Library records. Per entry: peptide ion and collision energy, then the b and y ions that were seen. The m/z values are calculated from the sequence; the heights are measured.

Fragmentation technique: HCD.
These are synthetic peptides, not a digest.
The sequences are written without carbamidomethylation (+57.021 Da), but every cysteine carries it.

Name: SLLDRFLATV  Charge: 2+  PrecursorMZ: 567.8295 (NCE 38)
118.086	37	y1+
201.123	65	b2+
219.134	74	y2+
585.336	39	b5+
706.425	14	y6+
732.404	41	b6+
821.452	36	y7+
845.488	58	b7+
916.525	100	b8+
934.536	92	y8+
1017.573	12	b9+

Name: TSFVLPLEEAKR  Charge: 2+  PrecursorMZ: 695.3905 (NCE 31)
175.119	3	y1+
189.087	4	b2+
336.155	24	b3+
374.251	2	y3+
421.740	11	y7++
435.224	20	b4+
478.282	8	y8++
503.294	5	y4+
527.816	2	y9++
548.308	4	b5+
601.351	3	y10++
632.336	3	y5+
644.867	1	y11++
645.361	1	b6+
745.420	3	y6+
842.473	100	y7+
955.557	28	y8+
1054.625	11	y9+
1201.694	3	y10+

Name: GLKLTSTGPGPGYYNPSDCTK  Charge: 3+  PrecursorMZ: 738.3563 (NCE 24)
147.113	3	y1+
171.113	3	b2+
248.160	1	y2+
299.208	3	b3+
354.155	26	y6++
408.191	9	y3+
411.177	7	y7++
412.292	9	b4+
456.761	4	b10++
492.708	4	y8++
505.287	3	b11++
513.340	18	b5+
523.218	4	y4+
533.798	4	b12++
574.240	3	y9++
600.372	5	b6+
610.250	9	y5+
615.330	8	b13++
651.277	73	y11++
679.788	3	y12++
696.862	7	b14++
701.419	9	b7+
707.303	100	y6+
728.314	46	y13++
753.883	11	b15++
756.825	26	y14++
758.441	19	b8+
807.349	8	y15++
821.346	54	y7+
850.865	8	y16++
903.439	3	b18++
912.515	26	b10+
957.931	1	y18++
984.409	45	y8+
1021.978	7	y19++
1066.589	11	b12+
1147.472	9	y9+
1204.494	12	y10+
1229.652	12	b13+
1301.547	15	y11+
1358.568	9	y12+
1392.716	4	b14+
1506.759	5	b15+

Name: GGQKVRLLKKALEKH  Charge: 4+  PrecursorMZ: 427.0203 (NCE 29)
115.050	4	b2+
156.077	31	y1+
243.109	1	b3+
263.653	2	y4++
284.172	3	y2+
299.171	3	y5++
313.690	2	b6++
363.219	3	y6++
370.249	11	b10+++
393.928	7	b11+++
412.603	1	y10+++
413.214	4	y3+
426.774	1	b8++
427.266	100	y7++
431.622	3	b12+++
445.626	4	y11+++
474.637	2	b13+++
488.324	8	y12+++
490.822	5	b9++
517.335	18	b14+++
526.298	5	y4+
531.010	3	y13+++
550.018	1	y14+++
554.869	2	b10++
590.388	5	b11++
597.336	6	y5+
646.930	2	b12++
711.451	5	b13++
852.541	2	b8+

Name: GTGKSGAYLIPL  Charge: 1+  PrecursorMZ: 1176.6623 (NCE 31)
159.076	1	b2+
216.098	3	b3+
229.155	8	y2+
344.193	9	b4+
431.225	13	b5+
488.246	9	b6+
559.283	26	b7+
722.347	35	b8+
835.431	76	b9+
948.515	100	b10+
1045.568	3	b11+

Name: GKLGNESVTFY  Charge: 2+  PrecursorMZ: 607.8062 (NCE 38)
182.081	100	y1+
186.124	28	b2+
299.208	9	b3+
329.150	50	y2+
343.677	2	b7++
356.229	5	b4+
443.735	2	b9++
470.272	7	b5+
599.315	18	b6+
686.347	17	b7+
785.415	14	b8+
886.463	12	b9+
1033.531	2	b10+

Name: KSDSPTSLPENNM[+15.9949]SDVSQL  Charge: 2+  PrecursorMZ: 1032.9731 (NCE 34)
132.102	2	y1+
216.134	3	b2+
260.160	12	y2+
331.161	8	b3+
347.193	14	y3+
418.193	12	b4+
446.261	1	y4+
515.246	1	b5+
616.294	13	b6+
635.799	4	b12++
703.326	15	b7+
709.317	3	b13++
816.410	100	b8+
909.398	3	y8+
913.463	2	b9+
1042.505	5	b10+
1156.548	4	b11+
1249.536	6	y11+
1270.591	3	b12+